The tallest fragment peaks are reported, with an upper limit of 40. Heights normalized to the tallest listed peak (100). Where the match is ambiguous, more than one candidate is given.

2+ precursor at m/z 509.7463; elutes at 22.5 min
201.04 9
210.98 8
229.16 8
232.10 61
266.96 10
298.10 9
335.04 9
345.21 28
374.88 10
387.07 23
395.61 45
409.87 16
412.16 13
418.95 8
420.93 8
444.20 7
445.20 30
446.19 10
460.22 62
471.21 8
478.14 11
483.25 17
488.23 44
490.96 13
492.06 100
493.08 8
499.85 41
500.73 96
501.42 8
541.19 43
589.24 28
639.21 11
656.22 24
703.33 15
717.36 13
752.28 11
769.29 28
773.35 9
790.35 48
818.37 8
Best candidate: EVSNEDIGR
ID confidence: almost certain, 99%
Modified residues: none
Elemental formula: C40H67N13O18
Precursor mass error: +5.2 ppm
Explained intensity: 59%
Bond coverage: 7 of 8
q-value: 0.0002
Measured neutral mass: 1017.478 Da
Order not fixed by the main ion series: G8-R9
Assignments:
201.04 9 a2
210.98 8 b2-H2O
229.16 8 b2
232.10 61 y2
266.96 10 unassigned
298.10 9 b3-H2O
335.04 9 unassigned
345.21 28 y3
374.88 10 unassigned
387.07 23 unassigned
395.61 45 y7(2+)
409.87 16 unassigned
412.16 13 b4-H2O
418.95 8 unassigned
420.93 8 unassigned
444.20 7 unassigned
445.20 30 y8(2+)
446.19 10 unassigned
460.22 62 y4
471.21 8 unassigned
478.14 11 unassigned
483.25 17 unassigned
488.23 44 unassigned
490.96 13 unassigned
492.06 100 unassigned
493.08 8 unassigned
499.85 41 unassigned
500.73 96 precursor-H2O(2+)
501.42 8 unassigned
541.19 43 b5-H2O
589.24 28 y5
639.21 11 unassigned
656.22 24 b6-H2O
703.33 15 y6
717.36 13 unassigned
752.28 11 unassigned
769.29 28 b7-H2O
773.35 9 y7-NH3
790.35 48 y7
818.37 8 unassigned

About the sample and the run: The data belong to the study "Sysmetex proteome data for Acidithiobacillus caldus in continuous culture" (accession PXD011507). The sample material stems from Acidithiobacillus caldus. Conditions of this sample: strain: DSM 8584; genome: GCF_000175575.2; setting: axenic continuous culture, 38 °C; medium: Mackintosh basal salt medium with 5 mM potassium tetrathionate, pH 2.0. For digestion, trypsin was used. MS instrument: LTQ Orbitrap Elite | fragmentation: CID. MS2 resolution: low (0.5 m/z tolerance).